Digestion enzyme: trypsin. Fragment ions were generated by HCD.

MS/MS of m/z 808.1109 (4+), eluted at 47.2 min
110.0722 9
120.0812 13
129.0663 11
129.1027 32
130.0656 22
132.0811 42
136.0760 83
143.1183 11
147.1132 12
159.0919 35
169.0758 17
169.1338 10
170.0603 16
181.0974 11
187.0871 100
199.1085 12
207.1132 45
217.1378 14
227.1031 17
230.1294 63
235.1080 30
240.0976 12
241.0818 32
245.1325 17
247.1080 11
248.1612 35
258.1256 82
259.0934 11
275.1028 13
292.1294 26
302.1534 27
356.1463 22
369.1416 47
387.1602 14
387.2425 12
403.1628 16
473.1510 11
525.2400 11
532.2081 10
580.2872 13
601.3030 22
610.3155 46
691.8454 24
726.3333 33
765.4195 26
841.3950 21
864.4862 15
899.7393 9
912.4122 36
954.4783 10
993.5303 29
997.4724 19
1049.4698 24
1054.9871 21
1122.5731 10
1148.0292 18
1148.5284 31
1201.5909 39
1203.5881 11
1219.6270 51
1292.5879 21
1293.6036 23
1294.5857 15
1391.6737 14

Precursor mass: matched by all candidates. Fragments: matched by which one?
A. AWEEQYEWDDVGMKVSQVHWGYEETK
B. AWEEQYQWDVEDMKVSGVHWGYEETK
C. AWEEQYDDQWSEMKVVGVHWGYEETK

Candidate B. Matches among the b and y ions: 10 for A, 14 for B and 10 for C.

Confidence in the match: confident
Assigned peaks:
m/z 136.0760: imm Y
m/z 258.1256: b2
m/z 230.1294: a2
m/z 912.4122: y7
m/z 248.1612: y2
m/z 159.0919: imm W
m/z 726.3333: y6
m/z 129.1027: y1-H2O
m/z 1148.5284: y9
m/z 1049.4698: y8
m/z 1293.6036: y21²⁺
m/z 1292.5879: y11
m/z 1054.9871: y18²⁺
m/z 997.4724: y17²⁺
m/z 1148.0292: y19²⁺
m/z 1391.6737: y12
m/z 147.1132: y1
m/z 525.2400: y8²⁺
m/z 110.0722: imm H